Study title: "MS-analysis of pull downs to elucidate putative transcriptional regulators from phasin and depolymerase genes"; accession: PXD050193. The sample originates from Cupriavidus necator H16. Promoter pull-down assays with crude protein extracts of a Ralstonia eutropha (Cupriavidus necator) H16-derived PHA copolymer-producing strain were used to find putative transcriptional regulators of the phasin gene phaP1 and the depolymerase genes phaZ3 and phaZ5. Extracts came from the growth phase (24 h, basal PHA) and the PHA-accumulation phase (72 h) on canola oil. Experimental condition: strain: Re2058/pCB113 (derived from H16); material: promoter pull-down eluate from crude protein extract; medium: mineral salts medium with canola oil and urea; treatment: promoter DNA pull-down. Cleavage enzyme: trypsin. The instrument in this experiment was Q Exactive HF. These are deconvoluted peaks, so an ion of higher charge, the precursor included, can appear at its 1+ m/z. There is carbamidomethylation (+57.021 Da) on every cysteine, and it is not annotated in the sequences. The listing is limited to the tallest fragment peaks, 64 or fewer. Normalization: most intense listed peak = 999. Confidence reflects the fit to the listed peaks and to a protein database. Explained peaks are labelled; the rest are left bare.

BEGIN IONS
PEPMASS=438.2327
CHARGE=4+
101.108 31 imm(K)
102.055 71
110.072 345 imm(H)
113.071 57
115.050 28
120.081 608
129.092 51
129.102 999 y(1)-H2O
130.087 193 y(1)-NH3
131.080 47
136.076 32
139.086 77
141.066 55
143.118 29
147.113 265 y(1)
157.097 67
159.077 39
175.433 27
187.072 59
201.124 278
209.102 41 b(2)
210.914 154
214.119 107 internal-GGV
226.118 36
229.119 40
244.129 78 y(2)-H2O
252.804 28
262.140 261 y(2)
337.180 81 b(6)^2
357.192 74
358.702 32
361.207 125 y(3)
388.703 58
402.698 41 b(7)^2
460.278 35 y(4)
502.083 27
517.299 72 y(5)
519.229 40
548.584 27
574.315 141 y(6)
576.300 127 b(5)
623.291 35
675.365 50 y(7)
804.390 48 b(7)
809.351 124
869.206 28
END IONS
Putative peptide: HARPNPMLGTTGGVVDK
Posterior probability: 99%
PTMs: none; Chemical formula: C74H124N24O23S; Monoisotopic mass: 1748.8992 Da; Intensity explained: 58%; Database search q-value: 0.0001; From protein: Large ribosomal subunit protein uL24 (rplX, Q0K630); Location: 43-59; Species: Cupriavidus necator; Measured neutral mass: 1748.902 Da; Stretches of unproven order: H1-A2, R3-N5, L8-T10